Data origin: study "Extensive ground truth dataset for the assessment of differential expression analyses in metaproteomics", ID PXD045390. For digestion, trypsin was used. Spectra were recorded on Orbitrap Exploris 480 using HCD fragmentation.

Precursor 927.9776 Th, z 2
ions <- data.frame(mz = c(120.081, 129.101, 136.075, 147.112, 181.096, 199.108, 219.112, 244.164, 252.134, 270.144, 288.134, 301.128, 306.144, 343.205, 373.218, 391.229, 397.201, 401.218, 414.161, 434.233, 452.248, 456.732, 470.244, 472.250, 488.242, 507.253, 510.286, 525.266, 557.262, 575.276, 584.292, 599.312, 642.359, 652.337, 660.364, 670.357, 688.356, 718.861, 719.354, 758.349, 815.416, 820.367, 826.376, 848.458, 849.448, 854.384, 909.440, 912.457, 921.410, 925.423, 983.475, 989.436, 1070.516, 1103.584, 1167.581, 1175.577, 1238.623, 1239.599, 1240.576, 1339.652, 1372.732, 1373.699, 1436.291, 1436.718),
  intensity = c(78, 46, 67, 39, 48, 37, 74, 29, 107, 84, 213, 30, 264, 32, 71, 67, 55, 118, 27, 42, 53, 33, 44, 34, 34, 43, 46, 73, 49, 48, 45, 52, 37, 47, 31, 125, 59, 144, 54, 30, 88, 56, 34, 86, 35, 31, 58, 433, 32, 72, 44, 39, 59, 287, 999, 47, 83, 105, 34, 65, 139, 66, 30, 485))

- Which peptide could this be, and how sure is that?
  FASLPTAPSAPPVM(ox)EPAR, probability 99%

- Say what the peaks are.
  120.081 = F immonium; 181.096 = int. PT-H2O; 199.108 = int. PT; 219.112 = b2; 252.134 = int. PTA-H2O; 270.144 = int. PTA; 288.134 = b3-H2O; 306.144 = b3; 343.205 = y3; 401.218 = b4-H2O; 472.250 = y4; 525.266 = int. PTAPSA; 584.292 = y11(2+); 599.312 = b6-H2O; 670.357 = b7-H2O; 688.356 = b7; 718.861 = y14(2+); 815.416 = y7; 848.458 = y8-CH4SO; 912.457 = y8; 1070.516 = y10; 1103.584 = y11-CH4SO; 1167.581 = y11; 1238.623 = y12; 1339.652 = y13; 1436.718 = y14

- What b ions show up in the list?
  b2, b3 and b7.

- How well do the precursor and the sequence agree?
  Using the theoretical m/z of 927.9746, one obtains an error of +3.3 ppm.

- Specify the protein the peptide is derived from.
  Peptidase (RL1061, Q1MKE7, Rhizobium johnstonii), residues 206 to 223 (shared; other genes: 8).

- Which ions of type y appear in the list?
  y3, y4, y7, y8, y10, y11, y12, y13 and y14.